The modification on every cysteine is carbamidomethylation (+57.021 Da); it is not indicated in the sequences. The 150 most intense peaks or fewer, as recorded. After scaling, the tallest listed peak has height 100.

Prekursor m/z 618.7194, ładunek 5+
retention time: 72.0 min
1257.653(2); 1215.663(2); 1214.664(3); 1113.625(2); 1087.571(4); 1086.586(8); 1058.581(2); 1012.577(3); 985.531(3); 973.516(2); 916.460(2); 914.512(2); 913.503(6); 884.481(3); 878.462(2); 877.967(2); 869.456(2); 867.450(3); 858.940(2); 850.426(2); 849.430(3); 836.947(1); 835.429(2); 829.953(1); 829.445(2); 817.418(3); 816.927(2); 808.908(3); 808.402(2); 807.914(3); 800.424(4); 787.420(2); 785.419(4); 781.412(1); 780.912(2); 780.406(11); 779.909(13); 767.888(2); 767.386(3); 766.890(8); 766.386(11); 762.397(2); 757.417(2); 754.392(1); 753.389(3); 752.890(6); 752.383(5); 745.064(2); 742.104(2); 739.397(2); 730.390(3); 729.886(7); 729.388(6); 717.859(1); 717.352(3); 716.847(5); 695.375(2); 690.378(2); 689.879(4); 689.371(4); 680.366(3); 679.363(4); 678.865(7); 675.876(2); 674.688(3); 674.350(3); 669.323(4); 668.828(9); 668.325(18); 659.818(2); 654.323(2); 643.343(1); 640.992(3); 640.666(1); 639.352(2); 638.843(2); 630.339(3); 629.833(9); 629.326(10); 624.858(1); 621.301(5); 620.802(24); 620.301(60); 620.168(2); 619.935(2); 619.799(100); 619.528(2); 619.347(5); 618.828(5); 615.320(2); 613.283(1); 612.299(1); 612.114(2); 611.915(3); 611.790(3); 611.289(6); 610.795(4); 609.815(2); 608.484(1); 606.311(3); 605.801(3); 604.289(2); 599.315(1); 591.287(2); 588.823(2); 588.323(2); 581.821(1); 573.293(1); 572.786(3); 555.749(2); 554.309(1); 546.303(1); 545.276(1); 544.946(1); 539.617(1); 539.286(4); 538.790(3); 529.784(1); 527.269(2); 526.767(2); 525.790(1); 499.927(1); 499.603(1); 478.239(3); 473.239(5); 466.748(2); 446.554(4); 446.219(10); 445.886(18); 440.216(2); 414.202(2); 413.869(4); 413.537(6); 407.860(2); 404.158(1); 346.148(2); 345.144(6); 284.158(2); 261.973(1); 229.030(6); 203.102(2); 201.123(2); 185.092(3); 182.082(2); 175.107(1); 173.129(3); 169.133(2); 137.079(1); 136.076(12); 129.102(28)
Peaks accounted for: y1 (182.082), y2 (345.144), y3 (473.239), y5 (643.343), y9++ (572.786), y10 (1257.653), y10++ (629.326), y11++ (678.865), y12++ (729.388), y13++ (779.909), y14++ (829.445), y15++ (877.967), b3 (404.158), b8++ (526.767), b9++ (591.287), b10+++ (413.537), b11++ (668.325), b11+++ (445.886), b12++ (716.847), b12+++ (478.239), b13++ (766.386), b14++ (816.927), b14+++ (544.946), b15++ (867.450), b17++ (973.516), b22+++ (835.429), y15-NH3++ (869.456), b10-H2O++ (610.795), b10-NH3++ (611.289), b11-NH3++ (659.818), b14-H2O++ (807.914), b14-NH3++ (808.402), b15-NH3++ (858.940), parent-NH3^5 (615.320), internal-VT-CO (173.129), internal-TT-CO (175.107), internal-TT-H2O (185.092), internal-VT (201.123), internal-TT (203.102), imm. Y (136.076), imm. Y isotope (137.079), y2 isotope (346.148), b10+++ isotope (413.869), b10+++ 2nd isotope (414.202), b11+++ isotope (446.219), b11+++ 2nd isotope (446.554), b8++ isotope (527.269), b14+++ isotope (545.276), y9++ isotope (573.293), b10-NH3++ isotope (611.790), y10++ isotope (629.833), y10++ 2nd isotope (630.339), b11++ isotope (668.828), y11++ isotope (679.363), b12++ isotope (717.352), b12++ 2nd isotope (717.859), y12++ isotope (729.886), y12++ 2nd isotope (730.390), b13++ isotope (766.890), b13++ 2nd isotope (767.386), b13++ 3rd isotope (767.888), y13++ isotope (780.406), y13++ 2nd isotope (780.912), y13++ 3rd isotope (781.412), b14-NH3++ isotope (808.908), y14++ isotope (829.953), y15++ isotope (878.462)
Candidates, best first:
1. KCDLHRLEEGPPVTTVLTREDGLKYY (99%)
Formula: C136H217N37O43S
Backbone bonds with an ion: 16 of 25
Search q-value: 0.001
Observed mass: 3088.561 Da
Stretches of unproven order: K1-D3, L4-E8, T18-D21

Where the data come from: Sample from Homo sapiens. Sample details: material: frontal cortex; clinical group: Alzheimer's disease. Enzyme: Lys-N. For these measurements the instrument was Orbitrap Eclipse and fragmentation was done by HCD.